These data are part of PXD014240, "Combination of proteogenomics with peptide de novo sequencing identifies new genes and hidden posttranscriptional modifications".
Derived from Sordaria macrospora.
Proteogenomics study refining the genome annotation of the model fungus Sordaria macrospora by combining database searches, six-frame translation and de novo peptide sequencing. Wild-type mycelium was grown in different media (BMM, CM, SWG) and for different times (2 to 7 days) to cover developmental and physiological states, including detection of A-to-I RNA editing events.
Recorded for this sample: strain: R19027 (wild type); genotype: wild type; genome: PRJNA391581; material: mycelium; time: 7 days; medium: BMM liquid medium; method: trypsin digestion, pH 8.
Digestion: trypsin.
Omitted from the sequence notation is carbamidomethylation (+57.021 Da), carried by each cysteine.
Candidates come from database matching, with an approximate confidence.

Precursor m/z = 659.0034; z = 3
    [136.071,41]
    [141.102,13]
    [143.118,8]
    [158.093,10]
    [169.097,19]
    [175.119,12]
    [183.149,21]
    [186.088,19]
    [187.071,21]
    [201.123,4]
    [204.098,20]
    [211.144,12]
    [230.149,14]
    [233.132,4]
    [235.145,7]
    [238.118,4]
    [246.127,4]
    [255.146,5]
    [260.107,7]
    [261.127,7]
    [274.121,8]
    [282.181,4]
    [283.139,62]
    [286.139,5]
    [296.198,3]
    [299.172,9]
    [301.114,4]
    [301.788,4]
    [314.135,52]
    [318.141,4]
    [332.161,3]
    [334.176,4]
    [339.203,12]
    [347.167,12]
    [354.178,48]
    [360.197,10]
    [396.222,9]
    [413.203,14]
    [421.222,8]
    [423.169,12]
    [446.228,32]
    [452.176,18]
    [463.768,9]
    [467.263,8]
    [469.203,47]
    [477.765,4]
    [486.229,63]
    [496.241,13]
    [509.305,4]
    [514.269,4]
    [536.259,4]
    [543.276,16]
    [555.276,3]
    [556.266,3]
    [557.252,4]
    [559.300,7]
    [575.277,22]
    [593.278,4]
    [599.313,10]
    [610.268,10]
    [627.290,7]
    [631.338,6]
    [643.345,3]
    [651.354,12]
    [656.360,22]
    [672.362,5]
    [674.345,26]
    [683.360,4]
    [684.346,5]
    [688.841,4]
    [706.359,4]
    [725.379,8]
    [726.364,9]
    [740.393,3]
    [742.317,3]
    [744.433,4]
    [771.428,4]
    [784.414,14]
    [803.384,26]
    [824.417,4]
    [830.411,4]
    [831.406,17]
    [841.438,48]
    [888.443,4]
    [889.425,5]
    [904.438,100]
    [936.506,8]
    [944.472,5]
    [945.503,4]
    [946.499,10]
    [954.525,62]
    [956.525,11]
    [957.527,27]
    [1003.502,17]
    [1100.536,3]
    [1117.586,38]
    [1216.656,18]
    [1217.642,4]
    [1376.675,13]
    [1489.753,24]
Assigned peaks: 186.088 y2-H2O | 187.071 y2-NH3 | 204.098 y2 | 230.149 b2 | 282.181 internal-LPA | 283.139 internal-PAN | 299.172 internal-IQG | 301.114 y3-NH3 | 314.135 internal-TDP | 318.141 y3 | 334.176 internal-GLY | 339.203 internal-PIQ | 354.178 internal-PANA | 396.222 internal-PIQG | 421.222 b8++ | 423.169 internal-YVC | 446.228 b4 | 469.203 y5-NH3 | 477.765 b9++ | 486.229 y5 | 509.305 internal-PIQGL | 543.276 b5 | 559.300 b10++ | 599.313 y6 | 656.360 b6 | 688.841 b12++ | 742.317 y7-NH3 | 784.414 b7 | 824.417 b8-NH3 | 841.438 b8 | 936.506 b9-H2O | 954.525 b9 | 1117.586 b10 | 1216.656 b11 | 1376.675 b12 | 1489.753 b13
Candidate: TKTDPIQGLYVCLPANAN
Confidence in the match: high
Elemental formula: C86H139N23O28S | Calculated monoisotopic mass: 1973.9881 Da | Precursor mass error: +0.2 ppm | Bonds covered: 13 of 17 | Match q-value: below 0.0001 | From protein: Uncharacterized protein (SMACR_07978, A0A8S8ZTL5) | Measured neutral mass: 1973.988 Da